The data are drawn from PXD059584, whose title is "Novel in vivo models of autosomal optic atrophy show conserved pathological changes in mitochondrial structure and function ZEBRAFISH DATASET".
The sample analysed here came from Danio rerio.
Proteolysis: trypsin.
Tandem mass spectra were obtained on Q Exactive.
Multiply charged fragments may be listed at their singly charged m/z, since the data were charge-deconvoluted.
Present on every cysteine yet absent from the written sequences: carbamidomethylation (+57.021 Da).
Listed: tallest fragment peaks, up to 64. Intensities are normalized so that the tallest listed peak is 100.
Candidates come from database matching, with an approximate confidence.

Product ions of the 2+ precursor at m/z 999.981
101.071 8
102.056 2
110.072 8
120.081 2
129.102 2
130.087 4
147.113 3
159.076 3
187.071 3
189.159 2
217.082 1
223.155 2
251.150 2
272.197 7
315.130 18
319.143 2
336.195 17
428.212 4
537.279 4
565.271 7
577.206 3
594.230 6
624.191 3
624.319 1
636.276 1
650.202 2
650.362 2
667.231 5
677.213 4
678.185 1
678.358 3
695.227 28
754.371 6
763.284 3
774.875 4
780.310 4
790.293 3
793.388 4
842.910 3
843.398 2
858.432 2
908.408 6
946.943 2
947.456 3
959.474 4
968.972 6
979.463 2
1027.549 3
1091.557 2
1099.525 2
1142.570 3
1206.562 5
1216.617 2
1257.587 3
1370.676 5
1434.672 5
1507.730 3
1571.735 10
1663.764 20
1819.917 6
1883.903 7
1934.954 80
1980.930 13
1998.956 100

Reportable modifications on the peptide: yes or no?
Affirmative: oxidation on M16.

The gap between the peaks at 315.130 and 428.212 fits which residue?
The match is leucine or isoleucine (L/I): gap 113.082, residue mass 113.084.

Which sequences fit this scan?
1. DAQLHLDEALRAQEDM(+15.99)K 0.99

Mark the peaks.
1998.956 is parent; 315.130 is b3; 1571.735 is y13; 110.072 is imm H; 101.071 is imm Q; 1883.903 is y16; 565.271 is b5; 1819.917 is y16-CH4SO; 1206.562 is y10; 1434.672 is y12; 537.279 is a5; 793.388 is b7; 428.212 is b4; 130.087 is y1-NH3; 1142.570 is y10-CH4SO; 159.076 is a2; 678.358 is b6; 842.910 is y14 2+; 147.113 is y1; 187.071 is b2; 650.362 is a6; 129.102 is y1-H2O; 102.056 is imm E

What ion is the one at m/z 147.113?
The peak at m/z 147.113 is the ion y1, which here means the last residue (K), charge 1+.